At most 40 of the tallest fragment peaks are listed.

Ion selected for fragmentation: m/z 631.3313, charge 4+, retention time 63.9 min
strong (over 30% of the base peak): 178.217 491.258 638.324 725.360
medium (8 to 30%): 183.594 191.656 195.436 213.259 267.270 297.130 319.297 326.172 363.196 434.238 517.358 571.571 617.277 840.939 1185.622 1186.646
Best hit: LEPHK[+114.0429]PQQIPIDSTVSFGASTR
Chance of being right: 90%
Not ruled out: none close
From protein: Nuclear inhibitor of protein phosphatase 1 (PPP1R8, Q12972); Residues: 101-122; Organism: Homo sapiens; Observed mass: 2521.296 Da; Order not shown by the fragments: L1-I9, P10-V15, S20-R22
Fragment annotation: {"363.196": "y3", "434.238": "y4", "491.258": "y5", "638.324": "y6", "725.360": "y7", "1185.622": "b9", "840.939": "b14-H2O++", "326.172": "int. PID"}

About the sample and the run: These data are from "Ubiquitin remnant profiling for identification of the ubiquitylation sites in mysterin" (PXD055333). Source organism: Homo sapiens. Conditions of this sample: strain: HEK293T; material: cells; extract: K-ε-GG ubiquitin remnant peptide enrichment. The protease here was trypsin. Fragment spectra were generated by HCD and measured on Orbitrap Fusion Lumos.